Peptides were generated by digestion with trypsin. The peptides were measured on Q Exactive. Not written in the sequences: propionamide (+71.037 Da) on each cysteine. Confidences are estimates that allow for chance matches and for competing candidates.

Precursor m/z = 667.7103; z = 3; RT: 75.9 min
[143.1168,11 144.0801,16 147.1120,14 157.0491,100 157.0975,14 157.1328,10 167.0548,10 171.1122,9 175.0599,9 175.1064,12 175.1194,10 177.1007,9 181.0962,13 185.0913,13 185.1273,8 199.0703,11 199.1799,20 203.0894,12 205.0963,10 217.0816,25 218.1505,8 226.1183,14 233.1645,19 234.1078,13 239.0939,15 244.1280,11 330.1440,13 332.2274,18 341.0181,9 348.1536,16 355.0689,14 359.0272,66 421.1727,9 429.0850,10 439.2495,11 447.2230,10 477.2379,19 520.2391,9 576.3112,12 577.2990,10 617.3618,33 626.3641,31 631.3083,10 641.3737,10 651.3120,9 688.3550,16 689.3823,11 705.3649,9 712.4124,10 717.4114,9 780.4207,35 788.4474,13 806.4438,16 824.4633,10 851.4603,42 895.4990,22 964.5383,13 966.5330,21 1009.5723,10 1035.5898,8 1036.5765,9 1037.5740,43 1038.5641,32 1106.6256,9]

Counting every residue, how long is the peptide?
Number of residues: 19.

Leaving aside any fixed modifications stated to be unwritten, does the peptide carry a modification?
Nope.

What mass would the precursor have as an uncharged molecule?
A neutral mass of 2000.109 Da follows from (m/z − 1.00728) × 3.

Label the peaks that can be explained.
y1 +K	147.1120
y3 +KG	332.2274
y6 +GLD	617.3618
y7 +Y	780.4207
y8 +A	851.4603
y9 +L	964.5383
y10 +A	1035.5898
y11 +A	1106.6256
b5	626.3641
b7 +PT	824.4633
b8 +A	895.4990
b9 +A	966.5330
b10 +A	1037.5740
b7-H2O	806.4438
b8-H2O++	439.2495
a10	1009.5723
internal-TAA-H2O	226.1183
internal-TAA	244.1280

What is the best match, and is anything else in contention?
RIINEPTAAALAYGLDKGK
Conf.: almost certain, 99%

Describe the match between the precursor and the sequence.
The mass error is +1.8 ppm, as the calculated m/z is 667.7091.

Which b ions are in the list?
b5, b7, b8, b9 and b10.

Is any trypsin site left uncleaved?
Yes: after R1 and K17 (2 in all).